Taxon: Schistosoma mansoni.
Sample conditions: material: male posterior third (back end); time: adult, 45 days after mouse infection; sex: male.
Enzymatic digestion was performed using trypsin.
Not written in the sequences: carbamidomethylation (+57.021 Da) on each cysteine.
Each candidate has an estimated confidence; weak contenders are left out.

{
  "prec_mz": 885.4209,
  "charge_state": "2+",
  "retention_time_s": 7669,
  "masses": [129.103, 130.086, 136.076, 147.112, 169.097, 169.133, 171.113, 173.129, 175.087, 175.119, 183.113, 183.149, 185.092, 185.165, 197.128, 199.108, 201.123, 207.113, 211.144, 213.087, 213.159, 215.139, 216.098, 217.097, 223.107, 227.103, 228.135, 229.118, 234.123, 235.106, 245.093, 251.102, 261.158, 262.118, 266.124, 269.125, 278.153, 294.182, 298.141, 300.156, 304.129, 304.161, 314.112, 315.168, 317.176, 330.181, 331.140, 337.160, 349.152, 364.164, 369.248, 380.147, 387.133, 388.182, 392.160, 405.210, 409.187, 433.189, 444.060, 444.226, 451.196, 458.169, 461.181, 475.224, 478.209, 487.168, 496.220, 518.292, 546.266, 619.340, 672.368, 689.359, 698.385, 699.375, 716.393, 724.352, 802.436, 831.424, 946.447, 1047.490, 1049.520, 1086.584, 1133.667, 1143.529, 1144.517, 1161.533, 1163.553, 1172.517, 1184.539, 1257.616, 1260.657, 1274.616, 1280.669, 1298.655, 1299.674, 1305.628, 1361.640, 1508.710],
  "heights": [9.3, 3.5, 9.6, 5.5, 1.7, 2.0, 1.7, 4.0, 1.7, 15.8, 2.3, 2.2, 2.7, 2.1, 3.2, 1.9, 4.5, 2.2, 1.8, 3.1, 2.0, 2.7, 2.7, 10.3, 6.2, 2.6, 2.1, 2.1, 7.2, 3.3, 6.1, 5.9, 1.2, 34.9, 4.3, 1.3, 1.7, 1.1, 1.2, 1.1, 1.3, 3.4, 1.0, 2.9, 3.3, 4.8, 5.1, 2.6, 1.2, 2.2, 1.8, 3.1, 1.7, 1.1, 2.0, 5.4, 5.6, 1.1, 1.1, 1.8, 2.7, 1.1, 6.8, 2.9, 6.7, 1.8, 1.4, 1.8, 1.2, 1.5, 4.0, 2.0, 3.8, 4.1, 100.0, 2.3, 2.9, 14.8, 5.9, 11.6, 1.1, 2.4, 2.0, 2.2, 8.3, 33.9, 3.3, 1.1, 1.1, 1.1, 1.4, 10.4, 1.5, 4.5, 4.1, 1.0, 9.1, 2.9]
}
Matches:
1) FNFSINTDDPTLTER	very high, 99%
Calculated mass: 1768.8268 Da
Error: +0.3 ppm
Bond coverage: 13 of 14
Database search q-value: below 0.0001
Order not fixed by the main ion series: F1-N2
Interpreted peaks:
171.113	int(PT-CO)
173.129	int(SI-CO)
175.119	y1
183.113	int(SI-H2O)
185.092	int(DP-CO)
197.128	int(TL-H2O)
199.108	int(PT)
201.123	int(SI)
207.113	int(FS-CO)
213.087	int(DP)
215.139	int(TL)
216.098	int(NT)
217.097	int(FS-H2O)
228.135	int(IN)
234.123	a2
235.106	int(FS)
245.093	b2-NH3
262.118	b2
304.161	y2
315.168	int(SIN)
331.140	int(NFS-H2O)
349.152	int(NFS)
388.182	y3-NH3
392.160	b3-NH3
405.210	y3
409.187	b3
478.209	b4-H2O
496.220	b4
518.292	y4
619.340	y5
698.385	y6-H2O
699.375	y6-NH3
716.393	y6
831.424	y7
946.447	y8
1047.490	y9
1143.529	y10-H2O
1144.517	y10-NH3
1161.533	y10
1274.616	y11
1361.640	y12
1508.710	y13